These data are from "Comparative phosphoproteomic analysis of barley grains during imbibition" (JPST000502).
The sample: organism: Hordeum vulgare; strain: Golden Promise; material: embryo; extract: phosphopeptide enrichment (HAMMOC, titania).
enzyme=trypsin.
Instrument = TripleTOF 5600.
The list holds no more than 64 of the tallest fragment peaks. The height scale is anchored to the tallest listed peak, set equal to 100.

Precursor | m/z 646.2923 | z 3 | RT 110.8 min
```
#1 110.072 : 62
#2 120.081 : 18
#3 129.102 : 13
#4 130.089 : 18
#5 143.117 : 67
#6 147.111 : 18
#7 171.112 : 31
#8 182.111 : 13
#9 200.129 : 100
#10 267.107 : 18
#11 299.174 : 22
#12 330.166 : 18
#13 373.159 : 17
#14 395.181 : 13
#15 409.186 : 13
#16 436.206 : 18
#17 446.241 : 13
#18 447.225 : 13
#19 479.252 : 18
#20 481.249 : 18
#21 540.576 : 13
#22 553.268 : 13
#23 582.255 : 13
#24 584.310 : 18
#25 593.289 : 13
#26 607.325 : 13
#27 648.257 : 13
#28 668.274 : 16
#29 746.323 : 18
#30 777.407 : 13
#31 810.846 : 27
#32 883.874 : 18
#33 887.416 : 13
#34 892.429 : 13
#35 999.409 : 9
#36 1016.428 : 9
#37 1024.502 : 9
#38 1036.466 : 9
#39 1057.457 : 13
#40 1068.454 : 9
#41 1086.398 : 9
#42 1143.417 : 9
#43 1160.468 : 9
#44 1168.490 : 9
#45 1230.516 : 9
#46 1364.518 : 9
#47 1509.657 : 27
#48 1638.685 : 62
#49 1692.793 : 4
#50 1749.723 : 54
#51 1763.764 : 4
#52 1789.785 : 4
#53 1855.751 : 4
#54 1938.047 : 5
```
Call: GIQGATSHC[+305.0682]LGQNFAK
Match confidence: unlikely, 35%
Measured neutral mass: 1935.855 Da
Fragment matches:
Imm-H	110.072
Imm-F	120.081
y1-18	129.102
a2	143.117
y1	147.111
b2	171.112
b3	299.174
y4	479.252
y5	607.325
y7	777.407
y13-18^2	810.846
y14^2	883.874
b9-17	1143.417
b9	1160.468
y8-17	1168.490
y13	1638.685
y14-17	1749.723